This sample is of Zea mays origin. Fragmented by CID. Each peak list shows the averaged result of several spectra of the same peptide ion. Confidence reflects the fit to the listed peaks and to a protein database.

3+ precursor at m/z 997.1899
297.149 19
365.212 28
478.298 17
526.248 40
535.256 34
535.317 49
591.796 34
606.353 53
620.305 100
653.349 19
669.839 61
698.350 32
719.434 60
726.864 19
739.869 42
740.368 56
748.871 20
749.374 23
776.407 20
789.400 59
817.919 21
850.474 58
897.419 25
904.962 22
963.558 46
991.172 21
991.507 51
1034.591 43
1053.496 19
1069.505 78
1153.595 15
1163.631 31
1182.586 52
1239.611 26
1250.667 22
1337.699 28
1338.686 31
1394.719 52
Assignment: NAPIKEDETAIGVGTVGSSEAIMLAGLAFK, 99%
Modifications: none; Monoisotopic mass: 2988.5478 Da; Order not fixed by the main ion series: N1-E6, D7-E8, T9-A10, A28-K30
Annotated peaks:
b12(2+)	620.305
b10	1069.505
b13(2+)	669.839
y7	719.434
b16-H2O(2+)	789.400
y8	850.474
b15-NH3(2+)	740.368
y6	606.353
y14	1394.719
b11	1182.586
p-NH3(3+)	991.507
y5	535.317
y9	963.558
y10	1034.591
b15-H2O(2+)	739.869
b10-H2O(2+)	526.248
b11(2+)	591.796
b10(2+)	535.256
b14(2+)	698.350
b13	1338.686
y11	1163.631
y3	365.212
y13	1337.699
b12	1239.611
b8	897.419
b15(2+) isotope	749.374
y12	1250.667
b17-H2O(2+)	817.919
p-H2O(3+)	991.172
b15(2+)	748.871
b6	653.349
y4	478.298